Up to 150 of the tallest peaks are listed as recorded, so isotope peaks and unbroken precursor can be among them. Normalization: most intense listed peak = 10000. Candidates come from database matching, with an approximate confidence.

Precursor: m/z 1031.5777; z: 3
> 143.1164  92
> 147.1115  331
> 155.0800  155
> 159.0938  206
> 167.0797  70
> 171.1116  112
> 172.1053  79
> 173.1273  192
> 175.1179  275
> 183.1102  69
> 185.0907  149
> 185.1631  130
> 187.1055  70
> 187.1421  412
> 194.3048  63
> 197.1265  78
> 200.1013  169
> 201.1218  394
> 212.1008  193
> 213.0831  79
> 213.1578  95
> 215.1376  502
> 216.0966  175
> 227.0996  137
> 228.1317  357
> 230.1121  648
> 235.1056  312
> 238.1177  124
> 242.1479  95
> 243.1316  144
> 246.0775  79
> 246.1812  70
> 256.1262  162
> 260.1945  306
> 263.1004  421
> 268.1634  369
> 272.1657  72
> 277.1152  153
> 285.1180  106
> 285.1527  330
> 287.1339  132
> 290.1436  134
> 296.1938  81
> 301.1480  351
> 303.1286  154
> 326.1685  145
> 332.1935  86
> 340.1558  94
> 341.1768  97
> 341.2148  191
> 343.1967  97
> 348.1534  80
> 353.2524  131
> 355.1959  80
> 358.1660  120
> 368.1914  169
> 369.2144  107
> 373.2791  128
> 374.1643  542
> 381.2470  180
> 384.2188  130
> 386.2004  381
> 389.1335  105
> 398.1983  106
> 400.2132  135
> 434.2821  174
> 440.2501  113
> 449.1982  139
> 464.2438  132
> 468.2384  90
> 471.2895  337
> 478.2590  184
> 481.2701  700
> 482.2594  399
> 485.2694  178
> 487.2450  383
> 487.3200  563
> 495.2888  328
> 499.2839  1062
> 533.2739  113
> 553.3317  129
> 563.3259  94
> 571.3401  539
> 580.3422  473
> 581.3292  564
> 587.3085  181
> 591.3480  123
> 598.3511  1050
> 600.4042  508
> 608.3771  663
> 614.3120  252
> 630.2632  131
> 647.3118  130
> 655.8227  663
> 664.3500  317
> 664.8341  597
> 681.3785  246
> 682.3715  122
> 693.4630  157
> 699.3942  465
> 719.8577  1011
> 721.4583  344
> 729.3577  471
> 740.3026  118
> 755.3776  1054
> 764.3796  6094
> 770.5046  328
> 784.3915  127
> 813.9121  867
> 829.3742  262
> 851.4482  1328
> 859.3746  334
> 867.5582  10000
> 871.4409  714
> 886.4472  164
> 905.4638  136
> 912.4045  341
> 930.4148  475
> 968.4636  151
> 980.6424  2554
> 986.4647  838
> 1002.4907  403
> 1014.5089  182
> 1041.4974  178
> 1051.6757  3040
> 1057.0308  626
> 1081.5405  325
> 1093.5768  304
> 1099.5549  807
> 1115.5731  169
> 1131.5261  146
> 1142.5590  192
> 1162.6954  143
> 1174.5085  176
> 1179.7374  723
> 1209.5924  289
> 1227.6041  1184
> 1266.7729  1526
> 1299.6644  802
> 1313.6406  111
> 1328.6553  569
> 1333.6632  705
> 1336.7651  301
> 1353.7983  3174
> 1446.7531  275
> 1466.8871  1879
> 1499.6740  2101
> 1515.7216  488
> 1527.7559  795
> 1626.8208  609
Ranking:
1. TIGNIVTGDDIQTQAVISSQALPGLLNLLK, near certain
Modified residues: none
Molecular formula: C136H234N36O45
Theoretical neutral mass: 3091.7129 Da
Error: -0.5 ppm
Share of listed intensity explained: 61%
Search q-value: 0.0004
Measured neutral mass: 3091.711 Da
Residues whose order the peaks leave open: T1-I2, G3-N4, G8-D9, Q14-A15, G24-L25
Ions assigned:
- y8, 867.5582
- y13, 1353.7983
- y10, 1051.6757
- y9, 980.6424
- y14, 1466.8871
- y12, 1266.7729
- b12, 1227.6041
- b5, 499.2839
- b6, 598.3511
- b10, 986.4647
- b11, 1099.5549
- b15, 1527.7559
- y11, 1179.7374
- b9, 871.4409
- b5-18, 481.2701
- int(QT), 230.1121
- b16, 1626.8208
- b13, 1328.6553
- b6-17, 581.3292
- y4, 487.3200
- int(SSQA), 374.1643
- y5, 600.4042
- b2, 215.1376
- b6-18, 580.3422
- b7, 699.3942
- y3^2, 187.1421
- b5-17, 482.2594
- int(VT), 201.1218
- b4, 386.2004
- int(LPG), 268.1634
- int(NI), 228.1317
- int(TQA), 301.1480
- a5, 471.2895
- y1, 147.1115
- int(IGN), 285.1527
- y7, 770.5046
- int(PGLLN), 495.2888
- b11-18, 1081.5405
- y2, 260.1945
- y13-17, 1336.7651
- b12-18, 1209.5924
- b7-18, 681.3785
- int(QT-18), 212.1008
- int(VT-28), 173.1273
- int(LLN), 341.2148
- int(LPGL), 381.2470
- int(SQ), 216.0966
- y8^2, 434.2821
- int(QA), 200.1013
- b4-18, 368.1914
- int(PG), 155.0800
- int(SSQ), 303.1286
- b10-18, 968.4636
- y11-17, 1162.6954
- int(TQAV), 400.2132
- int(SQA), 287.1339
- int(GNIV), 384.2188
- int(IV-28), 185.1631
- y3, 373.2791
- b7-17, 682.3715
- int(QTQ), 358.1660
- int(IG), 171.1116
- int(SSQ-18), 285.1180
- int(IQT), 343.1967
- int(IQ), 242.1479
- int(IV), 213.1578
- int(QTQ-18), 340.1558
- int(IG-28), 143.1164
- int(QA-28), 172.1053
- b2-18, 197.1265
- int(VT-18), 183.1102

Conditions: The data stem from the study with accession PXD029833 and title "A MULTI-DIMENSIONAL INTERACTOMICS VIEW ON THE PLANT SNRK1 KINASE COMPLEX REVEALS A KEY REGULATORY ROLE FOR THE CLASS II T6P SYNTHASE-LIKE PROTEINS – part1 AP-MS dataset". The sample material stems from Arabidopsis thaliana. The digesting enzyme was trypsin.